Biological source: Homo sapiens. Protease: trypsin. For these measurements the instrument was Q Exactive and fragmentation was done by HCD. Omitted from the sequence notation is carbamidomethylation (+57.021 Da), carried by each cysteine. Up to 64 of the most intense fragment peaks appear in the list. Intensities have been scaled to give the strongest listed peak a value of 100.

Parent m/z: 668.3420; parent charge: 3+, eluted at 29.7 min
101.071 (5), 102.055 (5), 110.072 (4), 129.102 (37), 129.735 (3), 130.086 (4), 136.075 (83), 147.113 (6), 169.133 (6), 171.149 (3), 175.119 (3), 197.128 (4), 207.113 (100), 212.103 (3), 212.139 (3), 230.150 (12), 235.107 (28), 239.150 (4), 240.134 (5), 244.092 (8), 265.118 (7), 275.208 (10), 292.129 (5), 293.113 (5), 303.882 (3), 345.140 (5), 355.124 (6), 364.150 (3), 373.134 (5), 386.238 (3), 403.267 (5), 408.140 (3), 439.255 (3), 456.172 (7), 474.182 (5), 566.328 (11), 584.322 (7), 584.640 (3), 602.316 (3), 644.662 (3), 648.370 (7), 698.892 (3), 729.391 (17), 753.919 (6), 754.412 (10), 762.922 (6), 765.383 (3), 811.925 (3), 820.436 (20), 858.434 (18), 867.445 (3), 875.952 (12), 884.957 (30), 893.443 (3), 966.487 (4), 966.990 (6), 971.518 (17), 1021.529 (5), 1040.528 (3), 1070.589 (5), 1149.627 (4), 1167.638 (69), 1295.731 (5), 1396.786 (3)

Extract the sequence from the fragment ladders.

The precursor is at m/z 668.3420, its charge is 3+, and its neutral mass is 2002.004 Da.

y ladder as read from the C-terminus, with water plus a proton (19.018) as the base:
y1 147.113: +128.095 = K
y2 275.208: +128.095 = K
y3 403.267: +128.059 = Q
y4 566.328: +163.061 = Y
y5 729.391: +163.063 = Y
y6 858.434: +129.043 = E
y7 971.518: +113.084 = L/I
y8 1070.589: +99.071 = V
y9 1167.638: +97.049 = P
y10 1295.731: +128.093 = K
y11 1396.786: +101.055 = T
Remainder from the last y ion to MH+: 606.23 = unidentified residues

b ladder (N-terminus first), start = proton (1.007):
b2 235.107: +234.100 = a gap, perhaps A + Y, or F + S, or H + P
b3 364.150: +129.043 = E

Given the precursor mass, the b ion at 364.150 and the y ion at 1396.786 break bonds that are 243.08 apart: a gap, perhaps D + Q, or E + N, or G + W

Together the steps give [234.100 Da]E[243.08 Da]TKPVLEYYQKK, with each open stretch written as its mass. Each L may be isoleucine.

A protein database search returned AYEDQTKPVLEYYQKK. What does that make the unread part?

234.100: AY, 234.100 by calculation
243.08: DQ, 243.086 by calculation
The whole peptide comes to 2002.005 Da, against 2002.004 measured.

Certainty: 99%
Peak annotations: 101.071 imm Q, 102.055 imm E, 129.102 y1-18, 130.086 y1-17, 136.075 imm Y, 147.113 y1, 169.133 int PV-28, 197.128 int PV, 207.113 a2, 212.139 int TK-18, 230.150 int TK, 235.107 b2, 244.092 int DQ, 265.118 int YE-28, 275.208 y2, 292.129 int YQ, 293.113 int YE, 345.140 int DQT, 355.124 int EDQ-18, 364.150 b3, 373.134 int EDQ, 386.238 y3-17, 403.267 y3, 408.140 int YED, 439.255 int PVLE, 456.172 int EYY, 474.182 int EDQT, 566.328 y4, 584.322 y9^2+, 602.316 int PVLEY, 644.662 y15^3+, 648.370 y10^2+, 698.892 y11^2+, 729.391 y5, 753.919 y12-18^2+, 754.412 y12-17^2+, 762.922 y12^2+, 765.383 int PVLEYY, 811.925 y13-17^2+, 820.436 y13^2+, 858.434 y6, 875.952 y14-18^2+, 884.957 y14^2+, 966.487 y15^2+, 966.990 y15^2+ iso1, 971.518 y7, 1070.589 y8, 1149.627 y9-18, 1167.638 y9, 1295.731 y10, 1396.786 y11